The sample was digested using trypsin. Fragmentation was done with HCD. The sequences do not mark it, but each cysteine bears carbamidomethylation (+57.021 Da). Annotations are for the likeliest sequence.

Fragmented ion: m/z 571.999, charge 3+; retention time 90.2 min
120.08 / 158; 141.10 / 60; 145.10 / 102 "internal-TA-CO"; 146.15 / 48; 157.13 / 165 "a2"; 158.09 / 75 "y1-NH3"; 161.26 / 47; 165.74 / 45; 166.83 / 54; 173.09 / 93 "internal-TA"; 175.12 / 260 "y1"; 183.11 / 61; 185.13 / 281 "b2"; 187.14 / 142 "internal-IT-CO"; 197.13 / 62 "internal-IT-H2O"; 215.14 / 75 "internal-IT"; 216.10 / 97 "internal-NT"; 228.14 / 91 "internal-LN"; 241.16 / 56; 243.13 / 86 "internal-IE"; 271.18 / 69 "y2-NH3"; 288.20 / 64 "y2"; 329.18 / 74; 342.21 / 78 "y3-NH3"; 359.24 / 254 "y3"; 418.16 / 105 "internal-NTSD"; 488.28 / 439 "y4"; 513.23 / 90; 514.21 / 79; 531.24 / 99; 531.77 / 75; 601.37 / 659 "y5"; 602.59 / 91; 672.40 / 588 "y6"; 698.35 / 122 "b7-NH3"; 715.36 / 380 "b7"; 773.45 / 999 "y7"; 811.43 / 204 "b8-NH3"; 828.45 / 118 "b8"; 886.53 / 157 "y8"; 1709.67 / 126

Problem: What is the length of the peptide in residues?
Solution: The peptide has 16 residues.

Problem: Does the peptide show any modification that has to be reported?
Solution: No, there is none to report.

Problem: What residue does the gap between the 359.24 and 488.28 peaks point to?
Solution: Measured gap 129.04 versus residue mass 129.04: a match to glutamate (E).

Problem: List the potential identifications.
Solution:
- IALNTSDIITAIEALR	high, 99%

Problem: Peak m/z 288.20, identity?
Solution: m/z 288.20 is due to y2, that is, the last 2 residues (LR), charge 1+.